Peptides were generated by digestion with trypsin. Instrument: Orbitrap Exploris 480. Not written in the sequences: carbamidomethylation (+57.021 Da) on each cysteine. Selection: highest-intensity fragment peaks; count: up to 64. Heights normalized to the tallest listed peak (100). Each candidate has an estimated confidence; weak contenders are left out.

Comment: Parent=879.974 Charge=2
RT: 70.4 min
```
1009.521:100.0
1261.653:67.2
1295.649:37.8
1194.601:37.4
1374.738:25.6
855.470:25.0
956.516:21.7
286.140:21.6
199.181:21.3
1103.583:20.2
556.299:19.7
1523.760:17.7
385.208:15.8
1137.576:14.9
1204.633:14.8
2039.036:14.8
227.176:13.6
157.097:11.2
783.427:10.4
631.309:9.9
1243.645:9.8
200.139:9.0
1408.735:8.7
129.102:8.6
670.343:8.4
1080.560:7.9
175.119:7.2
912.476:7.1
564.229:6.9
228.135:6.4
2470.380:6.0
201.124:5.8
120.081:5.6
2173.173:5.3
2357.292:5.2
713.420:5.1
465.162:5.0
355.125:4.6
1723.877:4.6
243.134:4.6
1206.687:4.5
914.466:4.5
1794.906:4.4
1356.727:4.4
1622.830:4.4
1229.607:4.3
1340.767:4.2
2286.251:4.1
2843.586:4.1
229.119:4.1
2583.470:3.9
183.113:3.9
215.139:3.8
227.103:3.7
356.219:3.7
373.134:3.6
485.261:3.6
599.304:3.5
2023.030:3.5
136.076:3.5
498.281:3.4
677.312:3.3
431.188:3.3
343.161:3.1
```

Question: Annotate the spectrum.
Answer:
175.119: y_1
855.470: y_8
956.516: y_9
1103.583: y_10
1204.633: y_11
1261.653: y_12
1374.738: y_13
157.097: b_2
286.140: b_3
385.208: b_4
1243.645: y_12-H2O
1356.727: y_13-H2O
129.102: a_2
120.081: immonium F

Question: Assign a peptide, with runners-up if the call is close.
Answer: GVEVIGTFTPINLAGDR
Confidence in the match: 99%
Probably co-isolated: LLEENPFATVDITGGAPELNPHFR [z=3] - b_2 227.176, b_3 356.219, b_4 485.261, y_4 556.299, b_5 599.304, y_5 670.343, y_6 783.427, b_8 914.466, y_8 1009.521, y_9 1080.560, y_10 1137.576, y_11 1194.601, b_11 1229.607, y_12 1295.649, y_13 1408.735, y_14 1523.760, y_15 1622.830, y_16 1723.877, y_17 1794.906, y_19 2039.036